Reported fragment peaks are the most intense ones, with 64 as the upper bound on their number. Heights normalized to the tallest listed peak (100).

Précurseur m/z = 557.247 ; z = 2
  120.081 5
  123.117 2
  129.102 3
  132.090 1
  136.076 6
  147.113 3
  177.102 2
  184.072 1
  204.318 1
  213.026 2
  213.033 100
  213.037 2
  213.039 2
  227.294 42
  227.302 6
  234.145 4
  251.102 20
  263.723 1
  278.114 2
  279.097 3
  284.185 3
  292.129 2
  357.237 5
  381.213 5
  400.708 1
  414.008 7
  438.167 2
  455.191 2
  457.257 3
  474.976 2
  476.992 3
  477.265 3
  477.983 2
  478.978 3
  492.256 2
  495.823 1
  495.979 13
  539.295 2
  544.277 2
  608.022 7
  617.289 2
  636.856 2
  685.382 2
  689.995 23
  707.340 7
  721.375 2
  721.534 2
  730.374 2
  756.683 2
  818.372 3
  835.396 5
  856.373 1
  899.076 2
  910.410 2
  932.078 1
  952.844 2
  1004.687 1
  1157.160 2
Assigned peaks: y1 +K at 147.113; y2 +S at 234.145; y3 +F at 381.213; y4 +Y at 544.277; y5 +Y at 707.340; y6 +Q at 835.396; b2 +DY at 279.097; y1-H2O at 129.102; y6-NH3 at 818.372; a2 at 251.102; F immonium at 120.081; Y immonium at 136.076
Peptide: DYQYYFSK (prob. 0.99)
Molecular formula: C54H68N10O16
Monoisotopic mass: 1112.4815 Da
Intensity explained: 20%
Bond coverage: 6 of 7
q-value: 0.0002
Protein: Macrophage mannose receptor 1 (MRC1, P22897)
Organism: Homo sapiens
Observed mass: 1112.479 Da

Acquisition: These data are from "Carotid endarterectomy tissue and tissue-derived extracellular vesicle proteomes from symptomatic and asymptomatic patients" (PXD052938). Sample source (organism): Homo sapiens. The peptides result from digestion with trypsin. Peptides were fragmented with HCD and the spectra were recorded on Orbitrap Exploris 480.